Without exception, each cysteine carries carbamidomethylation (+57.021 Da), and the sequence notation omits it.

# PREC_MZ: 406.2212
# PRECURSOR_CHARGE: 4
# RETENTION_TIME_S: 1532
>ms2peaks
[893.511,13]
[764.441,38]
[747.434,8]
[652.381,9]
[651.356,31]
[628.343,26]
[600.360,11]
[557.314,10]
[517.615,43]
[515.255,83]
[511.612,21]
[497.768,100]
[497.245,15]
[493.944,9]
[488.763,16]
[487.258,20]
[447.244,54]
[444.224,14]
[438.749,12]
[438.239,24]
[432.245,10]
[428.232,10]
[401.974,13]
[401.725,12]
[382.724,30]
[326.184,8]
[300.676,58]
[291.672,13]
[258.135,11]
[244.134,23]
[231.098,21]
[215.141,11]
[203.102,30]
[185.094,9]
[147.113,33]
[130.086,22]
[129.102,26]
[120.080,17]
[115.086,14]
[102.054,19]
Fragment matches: 147.113 = y1 +K, 651.356 = y5, 326.184 = y5^2, 764.441 = y6 +I, 382.724 = y6^2, 447.244 = y7^2 +E, 497.768 = y8^2 +T, 517.615 = y13^3, 428.232 = b4, 515.255 = b5 +S, 258.135 = b5^2, 628.343 = b6 +L, 129.102 = y1-H2O, 130.086 = y1-NH3, 438.239 = y7-H2O^2, 488.763 = y8-H2O^2, 497.245 = b5-H2O, 115.086 = a2, 401.725 = prec-H2O^4, 203.102 = int TE-CO, 215.141 = int LT, 231.098 = int TE, 102.054 = imm. E, 120.080 = imm. F, 401.974 = prec-H2O^4 isotope
Putative peptide: AARESLTEINRSFK
Confidence in the match: near certain, 99%
Modified residues: none | Intensity explained: 74% | Cleavages seen: 8 of 13 | Organism: Homo sapiens | Observed mass: 1620.856 Da

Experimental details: The sample under study is from Homo sapiens. Proteolysis: trypsin. Fragmentation type: HCD.